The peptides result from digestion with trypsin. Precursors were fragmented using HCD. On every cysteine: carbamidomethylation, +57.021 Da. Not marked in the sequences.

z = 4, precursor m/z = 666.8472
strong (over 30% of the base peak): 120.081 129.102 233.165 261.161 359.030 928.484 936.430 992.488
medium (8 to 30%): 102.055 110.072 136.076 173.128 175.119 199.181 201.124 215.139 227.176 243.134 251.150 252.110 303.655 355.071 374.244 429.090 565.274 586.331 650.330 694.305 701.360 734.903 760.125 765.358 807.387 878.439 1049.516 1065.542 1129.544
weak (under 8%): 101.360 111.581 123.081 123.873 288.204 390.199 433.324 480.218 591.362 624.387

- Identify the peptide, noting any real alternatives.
  FKEDSSLELFLLIHNLDSQM(ox)LR [secure]

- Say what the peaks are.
  imm. E = 102.055, imm. H = 110.072, imm. F = 120.081, internal SL-CO = 173.128, y1 = 175.119, internal LL-CO = 199.181, internal SL = 201.124, internal LE-CO = 215.139, internal LL = 227.176, internal LF-CO = 233.165, internal LE = 243.134, internal IH = 251.150, b4-NH3²⁺ = 252.110, internal LF = 261.161, y2 = 288.204, internal LFL = 374.244, internal HNLD = 480.218, y9²⁺ = 565.274, y5-CH4SO = 586.331, y5 = 650.330, b6 = 694.305, b18³⁺ = 701.360, y12²⁺ = 734.903, y6 = 765.358, b7 = 807.387, y7 = 878.439, y8-CH4SO = 928.484, b8 = 936.430, y8 = 992.488, b9 = 1049.516, y9-CH4SO = 1065.542, y9 = 1129.544

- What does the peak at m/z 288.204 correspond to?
  Assignment for m/z 288.204: y2, i.e. the last 2 residues (LR), charge 1+.